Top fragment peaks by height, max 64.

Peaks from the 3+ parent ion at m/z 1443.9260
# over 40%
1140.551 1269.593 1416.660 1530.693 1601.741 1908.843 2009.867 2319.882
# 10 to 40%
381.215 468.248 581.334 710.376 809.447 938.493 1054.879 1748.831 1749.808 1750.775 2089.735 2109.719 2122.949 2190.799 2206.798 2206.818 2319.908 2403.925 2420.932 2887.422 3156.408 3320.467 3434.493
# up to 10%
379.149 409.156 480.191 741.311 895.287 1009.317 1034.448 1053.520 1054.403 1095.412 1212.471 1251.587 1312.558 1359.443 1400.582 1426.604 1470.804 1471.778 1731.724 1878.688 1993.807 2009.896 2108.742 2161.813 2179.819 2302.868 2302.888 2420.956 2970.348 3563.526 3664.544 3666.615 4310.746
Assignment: TC[Carbamidomethyl]NC[Carbamidomethyl]ETEDYGEKFDEN[Deamidated]DVITC[Carbamidomethyl]FANFESDEVELSYAK - 45% / TC[Carbamidomethyl]NC[Carbamidomethyl]ETEDYGEKFDENDVITC[Carbamidomethyl]FANFESDEVELSYAK via the M+1 peak - 40% / TC[Carbamidomethyl]N[Deamidated]C[Carbamidomethyl]ETEDYGEKFDENDVITC[Carbamidomethyl]FANFESDEVELSYAK - 10%
From protein: Heterogeneous nuclear ribonucleoprotein U (HNRNPU, Q00839) | Precursor neutral mass: 4328.756 Da
Peaks accounted for for the first candidate: [(381.215, "y3"), (409.156, "TC[Carbamidomethyl]F internal"), (468.248, "y4"), (480.191, "TC[Carbamidomethyl]FA internal"), (581.334, "y5"), (710.376, "y6"), (809.447, "y7"), (895.287, "b7"), (938.493, "y8"), (1053.520, "y9"), (1054.879, "b17^2"), (1095.412, "b18-H2O^2"), (1140.551, "y10"), (1251.587, "y11-H2O"), (1269.593, "y11"), (1359.443, "b11"), (1416.660, "y12"), (1530.693, "y13"), (1601.741, "y14"), (1748.831, "y15"), (1878.688, "b15"), (1908.843, "y16"), (2009.867, "y17"), (2108.742, "b17"), (2122.949, "y18"), (2190.799, "b18-NH3"), (2302.868, "b19-H2O"), (2403.925, "b20-H2O"), (3320.467, "y28")]

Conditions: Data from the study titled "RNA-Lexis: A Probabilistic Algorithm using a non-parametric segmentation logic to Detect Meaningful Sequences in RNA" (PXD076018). The sample derives from Homo sapiens. Proteolysis: trypsin. Instrument | Orbitrap Exploris 480. The peak lists were processed by MaxQuant, which moves fragments of known charge to their 1+ m/z.